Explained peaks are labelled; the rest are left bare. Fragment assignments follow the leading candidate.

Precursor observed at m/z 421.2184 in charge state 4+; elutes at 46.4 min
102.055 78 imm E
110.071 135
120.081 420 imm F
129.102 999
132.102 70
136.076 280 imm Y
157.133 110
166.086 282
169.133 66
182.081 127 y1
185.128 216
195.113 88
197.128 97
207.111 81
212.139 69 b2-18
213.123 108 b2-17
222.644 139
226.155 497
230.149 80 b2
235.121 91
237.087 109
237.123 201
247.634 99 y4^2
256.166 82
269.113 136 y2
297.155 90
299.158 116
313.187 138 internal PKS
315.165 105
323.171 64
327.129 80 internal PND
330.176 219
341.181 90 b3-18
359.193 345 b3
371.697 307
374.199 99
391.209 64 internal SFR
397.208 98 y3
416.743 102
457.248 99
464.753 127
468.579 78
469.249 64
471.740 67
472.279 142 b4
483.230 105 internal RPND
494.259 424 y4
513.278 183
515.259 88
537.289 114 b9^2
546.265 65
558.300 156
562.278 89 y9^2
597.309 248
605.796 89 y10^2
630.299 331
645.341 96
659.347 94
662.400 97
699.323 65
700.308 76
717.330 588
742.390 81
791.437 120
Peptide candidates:
#1 KTEISFRPNDPKSY (prob. 99%)
Modified residues: none; Molecular formula: C75H116N20O24; Theoretical neutral mass: 1680.8471 Da; Error: -1.6 ppm; Backbone bonds with an ion: 9 of 13; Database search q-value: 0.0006; From protein: Sodium/potassium-transporting ATPase subunit beta-1 (ATP1B1, P05026); Position in protein: 85-98; Protein's organism: Homo sapiens; Precursor neutral mass: 1680.844 Da; Cleavage: one end was not made by the enzyme; Residues the ladder does not order: K1-T2, F6-N9

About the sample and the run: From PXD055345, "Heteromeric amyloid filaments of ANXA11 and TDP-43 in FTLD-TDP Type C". The specimen is from Homo sapiens. Proteins were digested with chymotrypsin. Setup: Q Exactive Plus, HCD.